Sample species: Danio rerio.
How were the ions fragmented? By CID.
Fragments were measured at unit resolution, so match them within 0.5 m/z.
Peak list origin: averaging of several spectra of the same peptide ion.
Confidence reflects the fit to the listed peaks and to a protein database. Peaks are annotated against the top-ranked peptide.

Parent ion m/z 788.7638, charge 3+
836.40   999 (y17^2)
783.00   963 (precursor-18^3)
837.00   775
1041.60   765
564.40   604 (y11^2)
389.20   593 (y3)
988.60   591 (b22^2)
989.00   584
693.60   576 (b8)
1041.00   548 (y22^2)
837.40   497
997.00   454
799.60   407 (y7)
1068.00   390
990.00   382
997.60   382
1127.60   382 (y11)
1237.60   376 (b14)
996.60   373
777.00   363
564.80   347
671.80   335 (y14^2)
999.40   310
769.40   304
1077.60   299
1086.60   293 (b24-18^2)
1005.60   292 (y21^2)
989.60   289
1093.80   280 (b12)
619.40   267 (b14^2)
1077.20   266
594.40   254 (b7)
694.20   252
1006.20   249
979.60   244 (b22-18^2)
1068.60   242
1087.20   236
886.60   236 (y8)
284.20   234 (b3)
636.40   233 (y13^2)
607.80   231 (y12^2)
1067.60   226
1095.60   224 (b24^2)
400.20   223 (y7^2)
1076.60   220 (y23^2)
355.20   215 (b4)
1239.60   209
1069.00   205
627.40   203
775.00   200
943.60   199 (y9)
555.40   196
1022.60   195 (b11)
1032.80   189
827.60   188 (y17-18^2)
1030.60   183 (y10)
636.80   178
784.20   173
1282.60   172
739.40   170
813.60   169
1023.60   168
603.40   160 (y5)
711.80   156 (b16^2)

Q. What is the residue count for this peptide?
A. The peptide is 25 residues long.

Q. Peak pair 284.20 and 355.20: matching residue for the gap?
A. The gap comes to 71.00. The residue that fits is alanine (A), residue mass 71.04.

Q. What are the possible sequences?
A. VLAAPAAVSEIAGSPSGSPVDVTIR (99%)

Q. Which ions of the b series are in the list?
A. b3, b4, b7, b8, b11, b12, b14, b16, b22 and b24.

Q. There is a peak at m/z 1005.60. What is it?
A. Ion y21^2 is the peak at m/z 1005.60: the last 21 residues (PAAVSEIAGSPSGSPVDVTIR), charge 2+.

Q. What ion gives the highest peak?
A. The signal at m/z 836.40 is annotated y17^2: the last 17 residues (SEIAGSPSGSPVDVTIR), charge 2+.